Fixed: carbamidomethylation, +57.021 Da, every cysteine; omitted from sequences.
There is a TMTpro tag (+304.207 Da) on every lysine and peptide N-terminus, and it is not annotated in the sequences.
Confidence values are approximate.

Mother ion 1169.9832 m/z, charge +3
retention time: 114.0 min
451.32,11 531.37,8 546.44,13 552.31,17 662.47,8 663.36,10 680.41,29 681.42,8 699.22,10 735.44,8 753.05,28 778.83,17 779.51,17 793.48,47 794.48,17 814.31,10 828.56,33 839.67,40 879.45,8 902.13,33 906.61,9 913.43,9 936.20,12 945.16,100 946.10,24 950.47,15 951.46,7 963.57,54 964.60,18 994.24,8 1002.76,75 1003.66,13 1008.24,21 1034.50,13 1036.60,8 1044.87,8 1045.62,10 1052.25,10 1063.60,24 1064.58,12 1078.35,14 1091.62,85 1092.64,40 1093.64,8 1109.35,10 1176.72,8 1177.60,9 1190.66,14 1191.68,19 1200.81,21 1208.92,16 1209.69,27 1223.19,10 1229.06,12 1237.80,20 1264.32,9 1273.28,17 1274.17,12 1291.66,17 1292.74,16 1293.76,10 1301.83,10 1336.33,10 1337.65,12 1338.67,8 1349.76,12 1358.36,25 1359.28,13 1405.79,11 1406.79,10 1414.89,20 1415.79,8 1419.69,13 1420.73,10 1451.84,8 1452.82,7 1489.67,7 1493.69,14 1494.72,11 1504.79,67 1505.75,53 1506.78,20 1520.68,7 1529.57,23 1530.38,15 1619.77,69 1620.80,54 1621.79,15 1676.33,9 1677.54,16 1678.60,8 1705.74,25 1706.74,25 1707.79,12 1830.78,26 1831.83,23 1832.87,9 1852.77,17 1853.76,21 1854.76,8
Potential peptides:
  LLGFGSALLDNVDPNPENFVGAGIIQTK, probability 99%
Calculated monoisotopic mass: 3506.9270 Da
Precursor mass error: +0.2 ppm
Intensity explained: 61%
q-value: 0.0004
Protein: AP-2 complex subunit alpha-1 (AP2A1, O95782)
Position in protein: 908-935
Taxon: Homo sapiens
Order taken from the database: L1-L2, G3-F4, G5-S6, P14-N15, P16-E17
Assignments:
| m/z | ion |
|---|---|
| 945.16 | y15++ |
| 1091.62 | y8 |
| 1002.76 | y16++ |
| 1619.77 | b13 |
| 1504.79 | b12 |
| 1620.80 | b13 M+1 |
| 963.57 | y6 |
| 1505.75 | b12 M+1 |
| 793.48 | y4 |
| 1092.64 | y8 M+1 |
| 839.67 | y13++ |
| 680.41 | y3 |
| 1358.36 | b24++ |
| 1063.60 | b8 |
| 1529.57 | b27++ |
| 1414.89 | b25++ |
| 1237.80 | b21++ |
| 552.31 | y2 |
| 794.48 | y4 M+1 |
| 1273.28 | b22++ |
| 1291.66 | b10 |
| 1292.74 | b10 M+1 |
| 950.47 | b7 |
| 1190.66 | y9 |
| 1034.50 | y7 |
| 546.44 | y8++ |
| 1337.65 | y10 |
| 1064.58 | b8 M+1 |
| 1405.79 | b11 |
| 451.32 | y1 |
| 1109.35 | y18++ |
| 1223.19 | y20++ |
| 1301.83 | b23++ |
| 1045.62 | b8-H2O |
| 663.36 | y3-NH3 |
| 1052.25 | y17++ |
| 1406.79 | b11 M+1 |
| 906.61 | y5 |
| 1264.32 | b22-H2O++ |
| 1338.67 | y10 M+1 |
| 735.44 | b4 |
| 1176.72 | b9 |
| 531.37 | b2 |
| 681.42 | y3 M+1 |
| 1451.84 | y11 |
| 662.47 | y3-H2O |
| 879.45 | b6 |
| 951.46 | b7 M+1 |
| 1452.82 | y11 M+1 |
| 1489.67 | y26++ |

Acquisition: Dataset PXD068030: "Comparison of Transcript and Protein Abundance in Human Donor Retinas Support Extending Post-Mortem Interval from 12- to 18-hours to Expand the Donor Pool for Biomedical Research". Sample origin: Homo sapiens. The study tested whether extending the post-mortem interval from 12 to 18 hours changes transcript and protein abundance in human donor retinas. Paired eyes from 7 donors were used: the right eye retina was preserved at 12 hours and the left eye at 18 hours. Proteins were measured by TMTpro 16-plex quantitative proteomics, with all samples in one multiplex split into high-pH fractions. The sample: material: retina (macular punch inferior to fovea); mixed in multiplex: post-mortem interval 12 h and 18 h, 7 donors; fraction: high pH fraction 34% acetonitrile. Protein digestion was performed with trypsin. Instrument and fragmentation method: Orbitrap Eclipse, CID. Fragment tolerance: 0.5 m/z.